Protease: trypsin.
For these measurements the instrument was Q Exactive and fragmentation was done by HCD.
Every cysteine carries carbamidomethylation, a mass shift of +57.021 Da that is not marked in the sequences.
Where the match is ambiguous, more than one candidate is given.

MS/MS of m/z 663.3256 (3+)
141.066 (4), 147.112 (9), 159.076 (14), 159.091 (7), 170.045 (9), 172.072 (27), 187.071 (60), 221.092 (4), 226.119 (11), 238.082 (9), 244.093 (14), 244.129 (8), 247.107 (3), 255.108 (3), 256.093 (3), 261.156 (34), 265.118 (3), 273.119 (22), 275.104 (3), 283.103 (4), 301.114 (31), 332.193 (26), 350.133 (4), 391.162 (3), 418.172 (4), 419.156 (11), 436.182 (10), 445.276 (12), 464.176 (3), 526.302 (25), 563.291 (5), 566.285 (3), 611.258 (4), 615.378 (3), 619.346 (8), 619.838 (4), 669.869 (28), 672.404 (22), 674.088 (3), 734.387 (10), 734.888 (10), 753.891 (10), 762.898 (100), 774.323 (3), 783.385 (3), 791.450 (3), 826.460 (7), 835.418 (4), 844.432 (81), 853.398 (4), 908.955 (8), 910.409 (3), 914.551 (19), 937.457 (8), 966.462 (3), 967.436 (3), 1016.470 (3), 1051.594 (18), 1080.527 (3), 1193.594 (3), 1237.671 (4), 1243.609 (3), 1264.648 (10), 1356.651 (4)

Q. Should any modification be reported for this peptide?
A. Yes (a diglycine remnant of ubiquitin on K11).

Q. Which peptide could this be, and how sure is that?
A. GGGEYGETWHK(gg)GGILANK
Certainty: 99%

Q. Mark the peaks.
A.
147.112: y1
261.156: y2
332.193: y3
445.276: y4
615.378: y6
672.404: y7
914.551: y8
1051.594: y9
526.302: y9 2+
1237.671: y10
619.346: y10 2+
669.869: y11 2+
734.387: y12 2+
762.898: y13 2+
844.432: y14 2+
908.955: y15 2+
937.457: y16 2+
172.072: b3
301.114: b4
464.176: b5
244.129: y2-NH3
753.891: y13-H2O 2+
835.418: y14-H2O 2+
283.103: b4-H2O
273.119: a4
436.182: a5
159.076: internal-GE-CO
187.071: internal-GE
221.092: internal-YG
244.093: internal-GGE
350.133: internal-GEY
566.285: internal-WHK(gg)
159.091: immonium W
734.888: y12 2+ 13C

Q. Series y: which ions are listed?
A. y1, y2, y3, y4, y6, y7, y8, y9, y10, y11, y12, y13, y14, y15 and y16.

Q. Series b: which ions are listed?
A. b3, b4 and b5.

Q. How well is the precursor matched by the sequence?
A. That is an error of +0.1 ppm, since the calculated m/z is 663.3255.

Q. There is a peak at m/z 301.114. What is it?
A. m/z 301.114 is labelled b4, which refers to the first 4 residues (GGGE), charge 1+.